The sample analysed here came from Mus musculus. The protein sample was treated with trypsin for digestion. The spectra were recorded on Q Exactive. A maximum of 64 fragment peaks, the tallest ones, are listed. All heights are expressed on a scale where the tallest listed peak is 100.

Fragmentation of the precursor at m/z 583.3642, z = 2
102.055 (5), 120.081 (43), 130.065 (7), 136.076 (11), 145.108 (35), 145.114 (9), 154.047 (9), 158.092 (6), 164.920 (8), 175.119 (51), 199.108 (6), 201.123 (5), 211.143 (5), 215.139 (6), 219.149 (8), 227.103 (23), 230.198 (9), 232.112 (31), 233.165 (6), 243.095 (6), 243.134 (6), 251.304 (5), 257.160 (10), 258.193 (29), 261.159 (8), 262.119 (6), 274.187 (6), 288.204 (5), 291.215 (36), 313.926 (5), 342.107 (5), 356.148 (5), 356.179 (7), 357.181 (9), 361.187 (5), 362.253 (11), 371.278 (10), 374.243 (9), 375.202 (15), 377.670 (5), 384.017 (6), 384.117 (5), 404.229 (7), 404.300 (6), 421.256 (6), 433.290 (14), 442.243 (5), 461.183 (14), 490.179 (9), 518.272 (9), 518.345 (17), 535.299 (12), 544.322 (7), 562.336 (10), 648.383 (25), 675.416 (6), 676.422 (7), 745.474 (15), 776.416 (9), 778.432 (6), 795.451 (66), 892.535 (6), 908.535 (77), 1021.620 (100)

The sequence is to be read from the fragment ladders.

Precursor: m/z 583.3642; charge: 2+; neutral mass: 1164.714 Da.

With water plus a proton (19.018) as the starting point, the y ladder from the C-terminus reads:
y1 175.119: +156.101 = R
y2 274.187: +99.068 = V
y3 421.256: +147.069 = F
y4 535.299: +114.043 = N
y5 648.383: +113.084 = L/I
y6 795.451: +147.068 = F
y7 908.535: +113.084 = L/I
Subtracting the last y ion from MH+: 257.19 = L/I with the terminal +144.10

Here is the b series, read from the N-terminus and starting from a proton (1.007):
b1 258.193: +257.186 = L/I with the terminal +144.10
b2 371.278: +113.085 = L/I
b3 518.345: +147.067 = F
b5 745.474: +227.129 = a gap that could be A + R, or L/I + N, or Q + V
b6 892.535: +147.061 = F
Final b -> MH+ less water: 255.18 = a gap that could be R + V

So the match is (itraq4)-LIFLNFVR, and its mass works out to 1164.714 Da. Caveat: nothing in these steps tells L from I.

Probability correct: 99%
Assignments:
* 120.08 = immonium F
* 145.11 = whole tag
* 158.09 = y1-NH3
* 175.12 = y1
* 230.20 = a1
* 233.17 = int(IF-CO)
* 257.16 = y2-NH3
* 258.19 = b1
* 261.16 = int(IF)
* 262.12 = int(NF)
* 274.19 = y2
* 361.19 = int(NFV)
* 371.28 = b2
* 374.24 = int(IFL)
* 375.20 = int(FLN)
* 404.23 = y3-NH3
* 421.26 = y3
* 518.27 = y4-NH3
* 518.35 = b3
* 535.30 = y4
* 648.38 = y5
* 745.47 = b5
* 778.43 = y6-NH3
* 795.45 = y6
* 892.54 = b6
* 908.54 = y7